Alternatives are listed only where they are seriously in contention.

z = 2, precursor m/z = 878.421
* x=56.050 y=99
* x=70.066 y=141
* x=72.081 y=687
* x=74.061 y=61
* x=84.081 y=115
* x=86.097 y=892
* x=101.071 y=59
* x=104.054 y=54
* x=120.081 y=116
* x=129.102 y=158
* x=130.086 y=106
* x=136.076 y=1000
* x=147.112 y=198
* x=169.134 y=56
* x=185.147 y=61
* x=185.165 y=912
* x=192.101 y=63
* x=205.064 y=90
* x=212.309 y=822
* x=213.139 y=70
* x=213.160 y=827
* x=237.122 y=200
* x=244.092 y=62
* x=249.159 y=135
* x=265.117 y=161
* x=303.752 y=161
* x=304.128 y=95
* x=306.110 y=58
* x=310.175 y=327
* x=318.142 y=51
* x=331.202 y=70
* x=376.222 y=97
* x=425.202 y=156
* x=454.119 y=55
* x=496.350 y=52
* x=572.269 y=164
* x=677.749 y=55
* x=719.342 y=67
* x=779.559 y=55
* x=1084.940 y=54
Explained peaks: 147.112 (y1); 310.175 (y2); 425.202 (y3); 572.269 (y4); 719.342 (y5); 213.160 (b2); 376.222 (b3); 129.102 (y1-H2O); 130.086 (y1-NH3); 185.165 (a2); 205.064 (internal GM(+15.99)); 237.122 (internal YT-CO); 244.092 (internal DQ); 265.117 (internal YT); 306.110 (internal TGM(+15.99)); 72.081 (imm V); 74.061 (imm T); 84.081 (imm K-NH3); 86.097 (imm L/I); 101.071 (imm Q); 104.054 (imm M); 120.081 (imm F); 136.076 (imm Y)
Sequences that fit:
1) VLYTGM(+15.99)IDQFFDYK	confident, 99%
PTMs: oxidation on M6
Calculated mass: 1754.8226 Da
Explained intensity: 76%
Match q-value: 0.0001
From protein: UDP-galactopyranose mutase (Glf) (R53137_KAKDMLNK_00475, A0ABM9MQX2)
Taxon: Fructobacillus tropaeoli
Measured neutral mass: 1754.827 Da
Order not fixed by the main ion series: V1-L2, T4-Q9

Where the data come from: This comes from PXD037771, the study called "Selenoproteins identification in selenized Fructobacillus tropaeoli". Species of origin: Fructobacillus tropaeoli. Recorded for this sample: strain: CRL 2034; material: cell-free extract; medium: MRSf; time: 24 h growth; extract: size-exclusion chromatography selenium peak fraction, trypsin digest. Protease: trypsin. The peptide ions were fragmented by HCD; the mass spectrometer was Q Exactive HF.